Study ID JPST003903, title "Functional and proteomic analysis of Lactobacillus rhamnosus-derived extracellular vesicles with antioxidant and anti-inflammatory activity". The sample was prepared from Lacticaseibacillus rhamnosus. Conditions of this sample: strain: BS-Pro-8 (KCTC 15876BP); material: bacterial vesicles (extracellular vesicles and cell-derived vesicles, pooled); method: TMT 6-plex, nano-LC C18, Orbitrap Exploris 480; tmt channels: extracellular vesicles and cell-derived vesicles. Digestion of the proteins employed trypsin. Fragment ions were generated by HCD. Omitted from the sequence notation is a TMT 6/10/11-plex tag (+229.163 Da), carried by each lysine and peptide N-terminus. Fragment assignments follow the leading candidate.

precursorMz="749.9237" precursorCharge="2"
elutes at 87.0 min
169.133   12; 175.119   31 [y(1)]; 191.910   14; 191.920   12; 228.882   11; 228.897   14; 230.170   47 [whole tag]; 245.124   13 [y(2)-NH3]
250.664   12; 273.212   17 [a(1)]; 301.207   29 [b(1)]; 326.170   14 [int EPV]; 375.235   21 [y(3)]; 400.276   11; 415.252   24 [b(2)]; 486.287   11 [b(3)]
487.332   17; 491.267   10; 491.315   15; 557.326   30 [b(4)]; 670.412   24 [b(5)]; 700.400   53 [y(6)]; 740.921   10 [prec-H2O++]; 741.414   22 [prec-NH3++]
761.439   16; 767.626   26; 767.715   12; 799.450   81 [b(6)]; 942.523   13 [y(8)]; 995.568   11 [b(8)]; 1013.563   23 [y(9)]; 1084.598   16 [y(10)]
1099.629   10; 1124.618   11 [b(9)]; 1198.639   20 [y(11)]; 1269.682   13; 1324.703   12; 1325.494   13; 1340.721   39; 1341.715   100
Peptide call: ANAALEPVELSR
Confidence: 0.99
Next best: none
Calculated monoisotopic mass: 1497.8354 Da | Precursor error: -1.7 ppm | Intensity explained: 59% | Bond coverage: 9 of 11 | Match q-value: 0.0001 | Organism: Lacticaseibacillus rhamnosus | Order not shown by the fragments: P7-V8, L10-S11